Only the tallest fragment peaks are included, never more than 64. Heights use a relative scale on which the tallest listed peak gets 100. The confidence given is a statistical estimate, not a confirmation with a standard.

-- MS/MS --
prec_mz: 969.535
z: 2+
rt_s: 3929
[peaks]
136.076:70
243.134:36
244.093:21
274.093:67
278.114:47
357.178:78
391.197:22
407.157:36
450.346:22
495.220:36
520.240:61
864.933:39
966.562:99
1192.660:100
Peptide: LENYLIPEPGPNEVLLK, strong
Formula: C90H144N20O27
Calculated monoisotopic mass: 1937.0510 Da
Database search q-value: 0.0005
Species: Equus caballus
Observed mass: 1937.055 Da
Residues the ladder does not order: L1-E2, P7-E8, P9-K17
What each peak is: y11 (1192.66), y9 (966.56), b3 (357.18), imm. Y (136.08), b4 (520.24), internal NY (278.11), internal PGPNE (495.22), b2 (243.13), internal ENY (407.16), internal NYL (391.20), internal EN (244.09)

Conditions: The sample was sourced from Equus caballus. Recorded for this sample: material: synovial fluid; extract: ProteoMiner depleted. Cleavage enzyme: trypsin. Mass spectrometer used: Q Exactive.